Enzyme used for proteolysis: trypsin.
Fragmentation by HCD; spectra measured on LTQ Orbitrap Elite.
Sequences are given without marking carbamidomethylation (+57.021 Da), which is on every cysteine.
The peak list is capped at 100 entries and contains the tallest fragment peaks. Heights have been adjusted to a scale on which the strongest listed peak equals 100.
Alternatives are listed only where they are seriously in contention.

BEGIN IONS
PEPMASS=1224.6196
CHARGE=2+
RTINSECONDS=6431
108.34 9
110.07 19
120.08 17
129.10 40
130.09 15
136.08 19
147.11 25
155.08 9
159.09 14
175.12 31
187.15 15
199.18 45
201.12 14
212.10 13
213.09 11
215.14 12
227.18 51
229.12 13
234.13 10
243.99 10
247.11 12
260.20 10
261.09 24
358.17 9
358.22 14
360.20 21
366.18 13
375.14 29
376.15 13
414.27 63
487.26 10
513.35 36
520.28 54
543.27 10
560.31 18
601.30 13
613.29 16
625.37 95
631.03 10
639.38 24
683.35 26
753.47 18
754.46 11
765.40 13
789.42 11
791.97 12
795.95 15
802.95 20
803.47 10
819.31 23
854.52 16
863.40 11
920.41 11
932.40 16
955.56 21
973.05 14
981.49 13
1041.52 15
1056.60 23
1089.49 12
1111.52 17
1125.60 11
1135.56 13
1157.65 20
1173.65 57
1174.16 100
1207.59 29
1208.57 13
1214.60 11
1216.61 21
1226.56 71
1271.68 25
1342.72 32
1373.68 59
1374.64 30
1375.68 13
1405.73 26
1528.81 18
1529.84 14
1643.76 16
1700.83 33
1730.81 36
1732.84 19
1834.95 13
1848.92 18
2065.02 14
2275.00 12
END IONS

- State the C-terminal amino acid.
  Lysine, K.

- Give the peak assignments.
  y_1 +K 147.11
y_2 +I 260.20
y_4 +PG 414.27
y_6 +PN 625.37
y_7 +K 753.47
y_8 +T 854.52
y_9 +T 955.56
y_10 +T 1056.60
y_11 +T 1157.65
y_12 +N 1271.68
y_13 +A 1342.72
y_14 +W 1528.81
y_16 +GD 1700.83
y_18++ +NF 981.49
y_20++ +ME 1111.52
b_2 +LI 227.18
b_3 +M 358.22
b_4 +E 487.26
b_5 +N 601.30
b_8 +FGD 920.41
y_1-H2O 129.10
y_1-NH3 130.09
b_9-NH3 1089.49
b_12-H2O 1374.64
a_2 199.18
int. PNPG 366.18
int. MEN 375.14
F immonium 120.08
W immonium 159.09

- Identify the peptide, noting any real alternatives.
  1. LIMENFGDWANTTTTKPNPGIK 0.99

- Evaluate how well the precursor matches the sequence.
  That is an error of +3.7 ppm, since the calculated m/z is 1224.6150.